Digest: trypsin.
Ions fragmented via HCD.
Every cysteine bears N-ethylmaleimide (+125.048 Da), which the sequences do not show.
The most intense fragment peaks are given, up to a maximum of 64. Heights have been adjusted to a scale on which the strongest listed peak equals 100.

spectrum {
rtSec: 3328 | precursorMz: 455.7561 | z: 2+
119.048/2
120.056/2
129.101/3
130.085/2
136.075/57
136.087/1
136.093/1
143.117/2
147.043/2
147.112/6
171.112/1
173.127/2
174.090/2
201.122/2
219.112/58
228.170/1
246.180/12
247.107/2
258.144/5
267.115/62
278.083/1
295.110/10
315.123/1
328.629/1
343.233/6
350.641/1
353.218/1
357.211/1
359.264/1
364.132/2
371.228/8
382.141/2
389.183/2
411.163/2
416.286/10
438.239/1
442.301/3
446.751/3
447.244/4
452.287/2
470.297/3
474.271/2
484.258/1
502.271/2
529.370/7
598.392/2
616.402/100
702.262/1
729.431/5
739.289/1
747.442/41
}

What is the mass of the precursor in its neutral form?
Neutral mass = 2 × (m/z − 1.00728) = 909.498 Da.

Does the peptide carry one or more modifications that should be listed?
The answer is no.

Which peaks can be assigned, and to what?
ion	m/z
y1	147.112
y2	246.180
y3	359.264
y4	416.286
y5	529.370
y6	616.402
y7	747.442
b2	295.110
b3	382.141
y1-H2O	129.101
y1-NH3	130.085
y2-H2O	228.170
y6-H2O	598.392
y7-H2O	729.431
b3-H2O	364.132
a2	267.115
prec-H2O++	446.751
prec-NH3++	447.244
internal-LG-CO	143.117
internal-LG	171.112
internal-SL-CO	173.127
internal-SL	201.122
internal-SLG	258.144
internal-SLGI	371.228
internal-MSLG	389.183
Y immonium	136.075

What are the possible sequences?
1. YMSLGIVK (very high, 99%)